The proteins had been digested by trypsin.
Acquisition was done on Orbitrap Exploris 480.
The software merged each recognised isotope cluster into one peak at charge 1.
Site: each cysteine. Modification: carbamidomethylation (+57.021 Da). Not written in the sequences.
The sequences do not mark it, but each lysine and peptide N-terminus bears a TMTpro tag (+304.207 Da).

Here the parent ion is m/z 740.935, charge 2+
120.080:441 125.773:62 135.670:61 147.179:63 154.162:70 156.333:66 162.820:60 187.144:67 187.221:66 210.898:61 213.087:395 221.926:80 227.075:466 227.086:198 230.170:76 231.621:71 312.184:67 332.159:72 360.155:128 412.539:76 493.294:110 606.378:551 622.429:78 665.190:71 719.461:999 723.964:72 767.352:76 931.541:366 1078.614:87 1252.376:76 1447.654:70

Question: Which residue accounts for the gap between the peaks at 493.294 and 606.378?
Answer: gap=113.084; residue=leucine or isoleucine (L/I); residue mass=113.084

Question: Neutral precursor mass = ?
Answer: 1479.855 Da = 2 × (m/z − 1.00728).

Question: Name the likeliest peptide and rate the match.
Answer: STILPDFIGLT
Certainty: fairly confident

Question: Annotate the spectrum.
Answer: 719.461 -> b(4); 606.378 -> b(3); 120.080 -> Imm-F; 213.087 -> internal PD; 931.541 -> b(6); 360.155 -> internal PDF; 493.294 -> b(2); 1078.614 -> b(7)